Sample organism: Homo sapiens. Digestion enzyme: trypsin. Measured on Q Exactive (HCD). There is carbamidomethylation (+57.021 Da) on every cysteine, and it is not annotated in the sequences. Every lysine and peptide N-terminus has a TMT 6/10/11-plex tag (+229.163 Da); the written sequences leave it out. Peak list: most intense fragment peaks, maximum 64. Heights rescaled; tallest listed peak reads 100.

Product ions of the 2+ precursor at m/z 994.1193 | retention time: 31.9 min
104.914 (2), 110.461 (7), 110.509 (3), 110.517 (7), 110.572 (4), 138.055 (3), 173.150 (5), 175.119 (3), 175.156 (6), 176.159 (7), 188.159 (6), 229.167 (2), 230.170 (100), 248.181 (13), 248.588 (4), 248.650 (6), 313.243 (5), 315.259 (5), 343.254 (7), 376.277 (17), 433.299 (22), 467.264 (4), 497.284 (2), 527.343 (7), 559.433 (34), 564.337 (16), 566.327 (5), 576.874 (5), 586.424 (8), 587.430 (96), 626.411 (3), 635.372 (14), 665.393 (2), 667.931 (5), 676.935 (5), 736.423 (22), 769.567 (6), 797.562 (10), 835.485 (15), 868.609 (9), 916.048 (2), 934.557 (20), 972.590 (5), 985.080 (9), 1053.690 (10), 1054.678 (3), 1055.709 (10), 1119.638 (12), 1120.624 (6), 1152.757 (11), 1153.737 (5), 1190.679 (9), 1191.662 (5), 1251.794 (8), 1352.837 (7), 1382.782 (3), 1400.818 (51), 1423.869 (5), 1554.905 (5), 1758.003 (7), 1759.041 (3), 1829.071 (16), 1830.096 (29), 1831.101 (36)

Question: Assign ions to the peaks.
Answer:
  376.277 y1 +K
  433.299 y2 +G
  564.337 y3 +M
  635.372 y4 +A
  736.423 y5 +T
  835.485 y6 +V
  934.557 y7 +V
  1119.638 y9 +GQ
  1190.679 y10 +A
  1400.818 y12 +PI
  587.430 b1 +K
  797.562 b3 +PI
  868.609 b4 +A
  1053.690 b6 +GQ
  527.343 b6²⁺
  1152.757 b7 +V
  576.874 b7²⁺
  1251.794 b8 +V
  626.411 b8²⁺
  676.935 b9²⁺ +T
  1382.782 y12-H2O
  667.931 b9-H2O²⁺
  559.433 a1
  769.567 a3
  467.264 int. PIAGQ
  566.327 int. PIAGQV
  230.170 intact tag

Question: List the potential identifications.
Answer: KPIAGQVVTAMGK (0.99)